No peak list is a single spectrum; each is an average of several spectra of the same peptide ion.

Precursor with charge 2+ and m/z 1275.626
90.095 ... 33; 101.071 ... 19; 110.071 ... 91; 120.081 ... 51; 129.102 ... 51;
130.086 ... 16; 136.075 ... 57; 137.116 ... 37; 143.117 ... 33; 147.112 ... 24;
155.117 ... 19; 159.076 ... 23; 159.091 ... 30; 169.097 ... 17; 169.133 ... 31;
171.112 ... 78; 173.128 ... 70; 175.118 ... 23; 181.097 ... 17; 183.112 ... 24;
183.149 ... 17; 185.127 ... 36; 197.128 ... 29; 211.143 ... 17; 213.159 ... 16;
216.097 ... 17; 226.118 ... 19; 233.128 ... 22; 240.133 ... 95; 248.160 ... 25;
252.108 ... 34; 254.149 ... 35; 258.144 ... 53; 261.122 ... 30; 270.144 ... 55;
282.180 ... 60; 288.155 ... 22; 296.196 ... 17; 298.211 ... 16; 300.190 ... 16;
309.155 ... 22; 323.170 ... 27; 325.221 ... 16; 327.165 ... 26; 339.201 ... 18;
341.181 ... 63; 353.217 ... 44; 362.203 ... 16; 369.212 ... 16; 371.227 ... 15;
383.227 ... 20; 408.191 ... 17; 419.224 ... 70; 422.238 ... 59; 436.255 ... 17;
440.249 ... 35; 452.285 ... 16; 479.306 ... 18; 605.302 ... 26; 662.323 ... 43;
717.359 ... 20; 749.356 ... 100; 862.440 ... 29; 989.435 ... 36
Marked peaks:
147.112	y1
248.160	y2
362.203	y3
419.224	y4
605.302	y5
662.323	y6
749.356	y7
862.440	y8
129.102	y1-H2O
130.086	y1-NH3
254.149	b3-H2O
341.181	b4-H2O
240.133	internal ISG-H2O
258.144	internal ISG
270.144	internal TVS-H2O
282.180	internal VSL-H2O
288.155	internal TVS
300.190	internal VSL
371.227	internal LISG
159.091	imm(W)
Call: ATVSLPRSC[+57.0215]AAAGTECLISGWGNTK
Estimated confidence: probable
Alternatives: none found
Elemental formula: C107H176N32O36S2
Theoretical neutral mass: 2549.2366 Da
Order taken from the database: A1-L17

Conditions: Organism of origin: Escherichia coli. Tandem mass spectra were obtained by HCD.